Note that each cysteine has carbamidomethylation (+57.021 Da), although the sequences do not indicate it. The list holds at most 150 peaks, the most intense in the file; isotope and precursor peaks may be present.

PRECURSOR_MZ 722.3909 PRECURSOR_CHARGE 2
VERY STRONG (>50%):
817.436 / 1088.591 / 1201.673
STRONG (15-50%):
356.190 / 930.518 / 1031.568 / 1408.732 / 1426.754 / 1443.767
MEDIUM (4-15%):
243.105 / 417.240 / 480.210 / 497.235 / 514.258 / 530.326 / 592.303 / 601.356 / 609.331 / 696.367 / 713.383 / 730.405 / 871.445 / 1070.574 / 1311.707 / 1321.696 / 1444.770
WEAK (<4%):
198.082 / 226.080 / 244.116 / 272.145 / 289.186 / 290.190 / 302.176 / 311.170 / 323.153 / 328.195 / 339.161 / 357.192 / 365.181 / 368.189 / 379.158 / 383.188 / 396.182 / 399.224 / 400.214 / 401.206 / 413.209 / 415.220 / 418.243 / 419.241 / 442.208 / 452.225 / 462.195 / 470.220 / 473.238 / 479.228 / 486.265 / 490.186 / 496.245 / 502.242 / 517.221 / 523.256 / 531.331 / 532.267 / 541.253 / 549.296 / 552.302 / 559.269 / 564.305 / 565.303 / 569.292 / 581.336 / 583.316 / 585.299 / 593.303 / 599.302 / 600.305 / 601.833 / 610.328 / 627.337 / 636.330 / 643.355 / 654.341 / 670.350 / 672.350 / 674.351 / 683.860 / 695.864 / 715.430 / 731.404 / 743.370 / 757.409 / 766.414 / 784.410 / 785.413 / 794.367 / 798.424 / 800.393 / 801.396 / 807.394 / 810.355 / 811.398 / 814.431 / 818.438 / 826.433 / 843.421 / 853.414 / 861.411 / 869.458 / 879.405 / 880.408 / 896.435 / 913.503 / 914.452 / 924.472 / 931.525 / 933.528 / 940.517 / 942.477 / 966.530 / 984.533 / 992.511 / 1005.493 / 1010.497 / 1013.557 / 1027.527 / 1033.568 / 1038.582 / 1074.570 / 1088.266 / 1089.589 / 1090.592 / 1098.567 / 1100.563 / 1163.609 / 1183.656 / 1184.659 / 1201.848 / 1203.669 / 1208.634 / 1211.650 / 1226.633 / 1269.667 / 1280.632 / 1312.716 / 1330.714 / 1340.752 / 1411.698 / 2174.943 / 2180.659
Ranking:
1) NQIGTISEAIQAAK (very strong, 99%)
Chemical formula: C61H106N18O22 | Theoretical neutral mass: 1442.7729 Da | Precursor mass error: -3.9 ppm | Share of listed intensity explained: 73% | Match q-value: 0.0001
Annotation: y_3 = 289.186 | y_4 = 417.240 | y_5 = 530.326 | y_6 = 601.356 | y_7 = 730.405 | y_8 = 817.436 | y_9 = 930.518 | y_10 = 1031.568 | y_11 = 1088.591 | y_12 = 1201.673 | b_2 = 243.105 | b_3 = 356.190 | b_4 = 413.209 | b_5 = 514.258 | b_6 = 627.337 | b_8 = 843.421 | b_9 = 914.452 | b_10 = 1027.527 | b_12 = 1226.633 | y_4-NH3 = 400.214 | y_8-NH3 = 800.393 | y_9-NH3 = 913.503 | y_10-H2O = 1013.557 | y_11-H2O = 1070.574 | y_12-H2O = 1183.656 | y_13-H2O = 1311.707 | b_2-NH3 = 226.080 | b_3-NH3 = 339.161 | b_4-NH3 = 396.182 | b_5-H2O = 496.245 | b_5-NH3 = 497.235 | b_6-H2O = 609.331 | b_7-H2O = 696.367 | b_9-H2O = 896.435 | b_10-NH3 = 1010.497 | b_12-H2O = 1208.634 | b_13-NH3 = 1280.632 | a_3 = 328.195 | a_5 = 486.265 | precursor-H2O^2 = 713.383 | precursor = 1443.767 | y_3 iso1 = 290.190 | b_3 iso1 = 357.192 | y_4 iso1 = 418.243 | y_5 iso1 = 531.331 | y_7 iso1 = 731.404 | y_8-NH3 iso1 = 801.396 | y_8 iso1 = 818.438 | y_9 iso1 = 931.525 | y_11 iso1 = 1089.589 | y_11 iso2 = 1090.592 | y_12-H2O iso1 = 1184.659 | y_13-H2O iso1 = 1312.716 | precursor iso1 = 1444.770

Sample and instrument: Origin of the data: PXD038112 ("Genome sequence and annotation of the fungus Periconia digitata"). The sample was sourced from Periconia digitata. Sample details: strain: Y3 (CNCM I-4278); material: mycelium. Peptides were generated by digestion with trypsin. The mass spectrometer used for acquisition was timsTOF Pro.